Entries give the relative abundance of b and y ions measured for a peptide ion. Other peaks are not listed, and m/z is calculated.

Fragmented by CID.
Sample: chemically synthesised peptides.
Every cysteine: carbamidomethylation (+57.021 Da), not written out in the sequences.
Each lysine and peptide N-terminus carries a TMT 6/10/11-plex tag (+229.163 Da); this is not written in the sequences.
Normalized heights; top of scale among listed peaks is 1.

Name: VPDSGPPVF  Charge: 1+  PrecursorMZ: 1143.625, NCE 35
329.2386 0.040 <b1> | 362.2074 0.010 <y3> | 459.2602 0.260 <y4> | 516.2817 0.020 <y5> | 541.3184 0.330 <b3>
603.3137 0.020 <y6> | 628.3503 0.140 <b4> | 685.3718 0.230 <b5> | 782.4246 0.050 <b6> | 815.3934 1.000 <y8>
879.4774 0.020 <b7> | 978.5458 0.390 <b8>

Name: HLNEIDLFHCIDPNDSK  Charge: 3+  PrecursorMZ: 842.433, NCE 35
297.6817 0.010 <b3^2> | 362.2030 0.010 <b4^2> | 367.2291 0.040 <b1> | 376.2757 0.160 <y1> | 463.3078 0.200 <y2>
476.2585 0.120 <b6^2> | 480.3132 0.030 <b2> | 532.8005 0.040 <b7^2> | 578.3347 0.030 <y3> | 589.2897 0.020 <y8^2>
594.3561 0.020 <b3> | 606.3347 0.020 <b8^2> | 657.8191 0.180 <y9^2> | 674.8642 0.180 <b9^2> | 692.3776 0.020 <y4>
723.3987 0.060 <b4> | 731.3533 0.040 <y10^2> | 754.8795 0.310 <b10^2> | 787.8954 0.130 <y11^2> | 789.4304 0.910 <y5>
811.4216 0.220 <b11^2> | 868.9350 1.000 <b12^2> | 901.9509 0.090 <y13^2> | 904.4573 0.240 <y6> | 951.5097 0.220 <b6>
966.4722 0.020 <y14^2> | 974.4828 0.040 <b14^2> | 1017.5414 0.130 <y7> | 1023.4937 0.020 <y15^2> | 1031.9963 0.260 <b15^2>
1064.5938 0.120 <b7> | 1075.5123 0.020 <b16^2> | 1080.0356 0.030 <y16^2> | 1177.5720 0.150 <y8> | 1211.6622 0.240 <b8>
1314.6310 0.040 <y9> | 1348.7211 0.030 <b9>

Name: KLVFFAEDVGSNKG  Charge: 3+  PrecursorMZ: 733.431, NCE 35
294.2177 0.020 <b1^2> | 350.7597 0.050 <b2^2> | 400.2939 0.120 <b3^2> | 433.2972 0.040 <y2> | 473.8281 0.090 <b4^2>
547.3401 0.240 <y3> | 582.8809 0.170 <b6^2> | 587.4281 0.020 <b1> | 634.3721 0.120 <y4> | 647.4022 0.340 <b7^2>
691.3936 0.390 <y5> | 700.5121 0.060 <b2> | 704.9156 1.000 <b8^2> | 754.4499 0.300 <b9^2> | 782.9606 0.210 <b10^2>
790.4620 0.140 <y6> | 799.5806 0.030 <b3> | 826.4766 0.060 <b11^2> | 883.4981 0.040 <b12^2> | 905.4890 0.090 <y7>
946.6490 0.020 <b4> | 1034.5316 0.050 <y8> | 1093.7174 0.010 <b5> | 1105.5687 0.040 <y9> | 1164.7545 0.020 <b6>
1252.6371 0.020 <y10> | 1293.7971 0.020 <b7> | 1399.7056 0.020 <y11> | 1408.8241 0.010 <b8>

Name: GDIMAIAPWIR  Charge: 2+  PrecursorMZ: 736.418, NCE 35
287.1917 0.050 <b1> | 288.2030 0.010 <y2> | 402.2186 0.770 <b2> | 474.2823 0.010 <y3> | 515.3027 0.190 <b3>
535.8126 0.010 <y9^2> | 571.3351 0.300 <y4> | 642.3722 0.300 <y5> | 646.3431 0.350 <b4> | 717.3802 0.640 <b5>
755.4563 0.200 <y6> | 826.4934 0.340 <y7> | 830.4644 0.620 <b6> | 901.5015 1.000 <b7> | 957.5339 0.430 <y8>
998.5542 0.010 <b8> | 1070.6179 0.810 <y9> | 1184.6335 0.110 <b9> | 1185.6449 0.090 <y10> | 1297.7177 0.100 <b10>

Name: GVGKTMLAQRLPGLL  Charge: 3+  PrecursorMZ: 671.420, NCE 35
287.1917 0.091 <b1> | 386.2601 0.227 <b2> | 399.2602 0.409 <y4> | 400.7733 0.182 <b4^2> | 443.2816 0.045 <b3>
451.2972 0.318 <b5^2> | 490.8162 0.045 <y9^2> | 512.3442 0.136 <y5> | 516.8174 0.773 <b6^2> | 556.3364 0.227 <y10^2>
573.3595 1.000 <b7^2> | 606.8603 0.273 <y11^2> | 608.8781 0.818 <b8^2> | 750.9579 0.500 <b10^2> | 785.4893 0.318 <y12^2>
796.5040 0.182 <y7> | 800.5394 0.136 <b4> | 807.4999 0.636 <b11^2> | 813.9999 0.500 <y13^2> | 863.5342 0.227 <y14^2>
867.5411 0.455 <y8> | 884.5370 0.136 <b13^2> | 901.5871 0.045 <b5> | 941.0790 0.318 <b14^2> | 980.6251 0.409 <y9>
1111.6656 0.136 <y10> | 1212.7133 0.136 <y11>

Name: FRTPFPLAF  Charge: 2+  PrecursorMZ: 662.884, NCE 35
237.1234 0.030 <y2> | 377.2386 0.020 <b1> | 439.7579 0.130 <b5^2> | 447.2602 0.120 <y4> | 474.7687 0.020 <y8^2>
488.2843 0.400 <b6^2> | 533.3397 0.050 <b2> | 544.8264 0.780 <b7^2> | 580.3449 1.000 <b8^2> | 594.3286 0.020 <y5>
634.3874 0.080 <b3> | 691.3813 0.030 <y6> | 792.4291 0.020 <y7> | 878.5086 0.270 <b5> | 948.5302 0.050 <y8>
1088.6454 0.100 <b7> | 1159.6825 0.030 <b8>

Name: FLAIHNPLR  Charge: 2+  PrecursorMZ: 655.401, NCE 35
288.2030 0.090 <y2> | 375.2245 0.010 <y6^2> | 377.2386 0.770 <b1> | 385.2558 0.320 <y3> | 406.2550 0.240 <b5^2>
410.7430 0.020 <y7^2> | 463.2765 0.790 <b6^2> | 467.2851 0.030 <y8^2> | 490.3227 0.680 <b2> | 499.2987 0.440 <y4>
511.8029 0.390 <b7^2> | 561.3598 0.870 <b3> | 568.3449 0.220 <b8^2> | 636.3576 0.840 <y5> | 674.4438 0.950 <b4>
749.4417 0.610 <y6> | 811.5027 0.540 <b5> | 820.4788 0.980 <y7> | 925.5457 0.960 <b6> | 933.5629 1.000 <y8>
1022.5984 0.140 <b7> | 1135.6825 0.360 <b8>

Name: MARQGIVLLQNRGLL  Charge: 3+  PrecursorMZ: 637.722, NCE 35
229.6579 0.037 <y4^2> | 294.6781 0.148 <b3^2> | 350.7086 0.074 <y6^2> | 358.7074 0.111 <b4^2> | 361.2107 0.037 <b1>
387.2181 0.111 <b5^2> | 407.2507 0.074 <y7^2> | 432.2478 0.074 <b2> | 443.7602 0.259 <b6^2> | 458.3085 0.148 <y4>
493.2943 0.296 <b7^2> | 513.3269 0.074 <y9^2> | 549.8364 0.741 <b8^2> | 569.8690 0.148 <y10^2> | 572.3515 0.556 <y5>
588.3489 0.296 <b3> | 598.3797 0.111 <y11^2> | 606.3784 1.000 <b9^2> | 670.4077 0.556 <b10^2> | 700.4100 0.481 <y6>
727.4292 0.370 <b11^2> | 740.4595 0.037 <y13^2> | 773.4290 0.111 <b5> | 775.9781 0.296 <y14^2> | 805.4797 0.074 <b12^2>
813.4941 0.629 <y7> | 833.9905 0.148 <b13^2> | 886.5130 0.111 <b6> | 890.5325 0.148 <b14^2> | 926.5782 0.407 <y8>
985.5814 0.074 <b7> | 1025.6466 0.259 <y9> | 1098.6655 0.074 <b8> | 1195.7521 0.037 <y11> | 1211.7495 0.037 <b9>
1323.8107 0.037 <y12>

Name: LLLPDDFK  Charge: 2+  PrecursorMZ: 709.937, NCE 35
343.2543 0.270 <b1> | 376.2757 0.160 <y1> | 377.2027 0.040 <y4^2> | 456.3383 0.620 <b2> | 482.2711 0.020 <y6^2>
523.3442 0.940 <y2> | 538.8131 0.020 <y7^2> | 569.4224 0.890 <b3> | 638.3711 0.460 <y3> | 666.4752 0.070 <b4>
753.3980 0.050 <y4> | 781.5021 0.360 <b5> | 850.4508 1.000 <y5> | 896.5291 0.670 <b6> | 963.5349 0.330 <y6>
1043.5974 0.100 <b7> | 1076.6189 0.270 <y7>

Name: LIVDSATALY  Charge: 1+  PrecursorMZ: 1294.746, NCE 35
456.3383 0.070 <b2> | 555.4067 0.070 <b3> | 670.4337 0.400 <b4> | 757.4657 0.120 <b5> | 828.5028 0.230 <b6>
929.5505 0.300 <b7> | 1000.5876 0.610 <b8> | 1113.6716 1.000 <b9>